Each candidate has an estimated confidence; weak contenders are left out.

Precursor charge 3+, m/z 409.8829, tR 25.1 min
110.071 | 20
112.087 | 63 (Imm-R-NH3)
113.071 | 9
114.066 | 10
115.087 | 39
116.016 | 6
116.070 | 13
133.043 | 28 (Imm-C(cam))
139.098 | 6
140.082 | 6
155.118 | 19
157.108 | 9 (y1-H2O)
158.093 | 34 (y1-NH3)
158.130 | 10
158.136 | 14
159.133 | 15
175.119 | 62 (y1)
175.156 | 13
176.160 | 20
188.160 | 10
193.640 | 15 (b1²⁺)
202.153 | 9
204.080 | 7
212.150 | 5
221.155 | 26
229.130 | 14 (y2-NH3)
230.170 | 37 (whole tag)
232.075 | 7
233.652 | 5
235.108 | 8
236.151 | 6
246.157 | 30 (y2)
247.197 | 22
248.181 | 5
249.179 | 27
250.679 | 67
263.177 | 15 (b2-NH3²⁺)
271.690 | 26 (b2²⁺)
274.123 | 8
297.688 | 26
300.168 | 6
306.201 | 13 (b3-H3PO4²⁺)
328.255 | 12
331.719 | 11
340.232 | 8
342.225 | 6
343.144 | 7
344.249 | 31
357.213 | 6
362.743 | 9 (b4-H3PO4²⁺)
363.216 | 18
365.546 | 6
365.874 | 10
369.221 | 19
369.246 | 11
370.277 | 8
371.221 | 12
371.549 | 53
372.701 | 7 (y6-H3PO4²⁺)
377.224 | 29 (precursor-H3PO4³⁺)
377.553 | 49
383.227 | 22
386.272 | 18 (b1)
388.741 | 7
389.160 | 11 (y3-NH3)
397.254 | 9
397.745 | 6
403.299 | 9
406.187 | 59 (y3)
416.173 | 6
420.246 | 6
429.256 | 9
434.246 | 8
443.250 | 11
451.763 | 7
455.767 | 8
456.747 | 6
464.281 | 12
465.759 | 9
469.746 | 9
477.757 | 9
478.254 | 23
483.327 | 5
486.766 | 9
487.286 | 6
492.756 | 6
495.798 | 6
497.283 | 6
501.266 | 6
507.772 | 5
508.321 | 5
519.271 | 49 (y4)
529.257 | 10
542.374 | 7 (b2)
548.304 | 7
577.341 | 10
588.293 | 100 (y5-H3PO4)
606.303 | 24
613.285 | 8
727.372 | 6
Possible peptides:
  [+229.1629]-RRS[+79.9663]LC[+57.0215]AR [near certain]
Mods: a TMT 6/10/11-plex tag on the N-terminus, phosphorylation on S3 and carbamidomethylation on C5
Bonds covered: 6 of 6
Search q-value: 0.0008
Protein match: Engulfment and cell motility protein 3 (ELMO3, Q96BJ8)
Location: 336-342
Species: Homo sapiens
Stretches of unproven order: none

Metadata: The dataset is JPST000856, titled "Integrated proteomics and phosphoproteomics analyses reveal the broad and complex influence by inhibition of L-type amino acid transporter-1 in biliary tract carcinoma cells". The sample was prepared from Homo sapiens. Four biliary tract cancer cell lines were treated with the LAT1-specific inhibitor JPH203 to examine changes in protein expression and phosphorylation signalling. Treated and control samples of each cell line were labelled with tandem mass tags and analysed as whole proteome and as IMAC-enriched phosphoproteome, each labelled set split into several fractions. Experimental condition: strain: KKU-213; material: biliary tract cancer cells; extract: IMAC phosphopeptide enrichment. Digested with trypsin. Analysis was carried out on Q Exactive.